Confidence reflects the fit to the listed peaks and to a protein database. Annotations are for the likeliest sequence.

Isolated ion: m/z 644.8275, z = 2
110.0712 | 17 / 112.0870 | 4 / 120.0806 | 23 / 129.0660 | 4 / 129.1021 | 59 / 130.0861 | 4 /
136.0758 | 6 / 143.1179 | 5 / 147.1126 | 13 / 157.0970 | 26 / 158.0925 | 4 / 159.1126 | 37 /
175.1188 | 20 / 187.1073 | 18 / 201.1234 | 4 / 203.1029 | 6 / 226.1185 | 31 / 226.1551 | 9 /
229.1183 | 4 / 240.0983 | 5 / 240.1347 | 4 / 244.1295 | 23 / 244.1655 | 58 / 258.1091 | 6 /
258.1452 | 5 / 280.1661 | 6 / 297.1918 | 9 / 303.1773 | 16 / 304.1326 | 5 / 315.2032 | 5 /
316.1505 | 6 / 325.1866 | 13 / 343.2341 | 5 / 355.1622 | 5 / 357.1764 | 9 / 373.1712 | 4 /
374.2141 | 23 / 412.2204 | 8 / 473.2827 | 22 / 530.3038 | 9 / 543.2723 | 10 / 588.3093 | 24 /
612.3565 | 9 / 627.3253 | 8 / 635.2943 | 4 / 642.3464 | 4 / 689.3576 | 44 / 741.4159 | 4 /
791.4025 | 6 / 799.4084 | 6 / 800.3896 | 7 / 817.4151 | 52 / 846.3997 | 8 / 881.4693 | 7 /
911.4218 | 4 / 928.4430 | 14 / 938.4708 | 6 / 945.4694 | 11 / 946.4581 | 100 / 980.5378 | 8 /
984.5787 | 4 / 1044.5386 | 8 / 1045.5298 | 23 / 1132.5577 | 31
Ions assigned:
- 175.1188: y1
- 303.1773: y3
- 374.2141: y4
- 473.2827: y5
- 588.3093: y6
- 689.3576: y7
- 817.4151: y8
- 946.4581: y9
- 1045.5298: y10
- 1132.5577: y11
- 157.0970: b2
- 244.1295: b3
- 158.0925: y1-NH3
- 799.4084: y8-H2O
- 800.3896: y8-NH3
- 928.4430: y9-H2O
- 226.1185: b3-H2O
- 325.1866: b4-H2O
- 129.1021: a2
- 129.0660: int. AG
- 159.1126: int. VS-CO
- 187.1073: int. VS
- 201.1234: int. VE-CO
- 229.1183: int. VE
- 240.0983: int. EQ-H2O
- 258.1091: int. EQ
- 316.1505: int. SVE
- 357.1764: int. VEQ
- 112.0870: imm. R-NH3
Best candidate: GVSVEQTDVAGAR 99%
PTMs: none; Calculated monoisotopic mass: 1287.6419 Da; Precursor error: -1.1 ppm; Explained intensity: 67%; Stretches of unproven order: G1-V2, G11-A12

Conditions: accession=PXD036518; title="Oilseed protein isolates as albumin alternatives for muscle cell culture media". Alkaline extraction (pH 12.5), acid precipitation (pH 4.5), resolubilization at pH 7.2, 3 kDa ultrafiltration; DTT/IAA, S-trap trypsin digestion; nanoLC C18 100-min gradient, Orbitrap Exploris 480 DDA. Experimental condition: organism: Brassica napus; material: rapeseed protein isolate; extract: alkaline extraction, acid precipitation, soluble at pH 7.2, ultrafiltration 3 kDa. Proteins were digested with trypsin. Fragmentation was carried out by HCD, with Orbitrap Exploris 480 as the instrument.